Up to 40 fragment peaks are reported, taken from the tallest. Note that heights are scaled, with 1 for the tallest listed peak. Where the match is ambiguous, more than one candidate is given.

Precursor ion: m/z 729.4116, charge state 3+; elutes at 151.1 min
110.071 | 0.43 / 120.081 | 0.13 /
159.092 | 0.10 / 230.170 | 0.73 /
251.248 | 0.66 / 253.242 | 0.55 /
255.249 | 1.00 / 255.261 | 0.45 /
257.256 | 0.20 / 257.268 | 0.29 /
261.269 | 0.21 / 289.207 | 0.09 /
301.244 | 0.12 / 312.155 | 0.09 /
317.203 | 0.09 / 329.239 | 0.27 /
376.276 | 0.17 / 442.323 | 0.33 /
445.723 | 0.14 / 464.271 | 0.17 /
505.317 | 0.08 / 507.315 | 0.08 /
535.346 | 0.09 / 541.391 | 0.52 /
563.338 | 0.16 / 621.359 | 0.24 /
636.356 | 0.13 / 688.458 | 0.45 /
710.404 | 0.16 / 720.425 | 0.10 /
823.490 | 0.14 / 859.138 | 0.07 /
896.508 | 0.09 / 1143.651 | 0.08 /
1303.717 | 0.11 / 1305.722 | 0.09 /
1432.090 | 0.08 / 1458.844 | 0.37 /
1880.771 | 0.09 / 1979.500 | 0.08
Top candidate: [TMT6plex]-VLVFPVDGSHWVNMK[TMT6plex] - almost certain, 99%
Molecular formula: C97[13C]8H162N22[15N]2O24S; Calculated monoisotopic mass: 2185.2124 Da; Intensity explained: 41%; Backbone bonds with an ion: 9 of 14; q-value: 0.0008; Protein match: UDP-glucuronosyltransferase (A0A3Q2ED35); Organism: Cyprinodon variegatus; Residues the ladder does not order: P5-S9, H10-W11
Fragment assignments: 110.07 [Imm-H], 120.08 [Imm-F], 159.09 [Imm-W], 230.17 [cleaved tag], 301.24 [a1], 312.16 [internal PVD], 329.24 [b1], 376.28 [y1], 442.32 [b2], 507.32 [y2], 541.39 [b3], 621.36 [y3], 688.46 [b4], 720.43 [y4], 1143.65 [b9]

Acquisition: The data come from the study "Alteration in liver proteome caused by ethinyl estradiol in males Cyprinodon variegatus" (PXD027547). Source species: Cyprinodon variegatus. The protease used was trypsin. Spectrometer: LTQ Orbitrap Elite.